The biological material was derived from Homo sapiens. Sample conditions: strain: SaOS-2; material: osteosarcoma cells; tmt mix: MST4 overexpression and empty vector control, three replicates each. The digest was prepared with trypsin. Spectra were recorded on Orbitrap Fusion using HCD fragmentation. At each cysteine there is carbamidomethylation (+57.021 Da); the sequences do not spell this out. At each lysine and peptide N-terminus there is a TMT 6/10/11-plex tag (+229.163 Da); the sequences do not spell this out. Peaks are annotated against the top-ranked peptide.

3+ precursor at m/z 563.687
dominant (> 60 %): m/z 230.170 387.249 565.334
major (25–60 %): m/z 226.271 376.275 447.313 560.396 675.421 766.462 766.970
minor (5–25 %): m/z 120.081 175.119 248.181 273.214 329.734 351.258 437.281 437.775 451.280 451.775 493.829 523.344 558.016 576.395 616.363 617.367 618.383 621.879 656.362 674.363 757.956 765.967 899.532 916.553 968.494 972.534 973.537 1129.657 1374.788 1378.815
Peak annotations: {"y1": 376.275, "y2": 447.313, "y3": 560.396, "y4": 675.421, "y6": 916.553, "b2 2+": 329.734, "b3 2+": 387.249, "b4 2+": 451.280, "b6": 1129.657, "b6 2+": 565.334, "b7 2+": 621.879, "y6-NH3": 899.532, "a1": 273.214, "prec-NH3 3+": 558.016, "tag ion": 230.170}
Leading candidate: AKDQLDIAK (confident)
Mods: only the fixed ones | Theoretical neutral mass: 1688.0441 Da | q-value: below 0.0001 | From protein: Tetratricopeptide repeat protein 27 (TTC27, Q6P3X3) | Residues: 250-258 | Precursor neutral mass: 1688.039 Da | Stretches of unproven order: A1-K2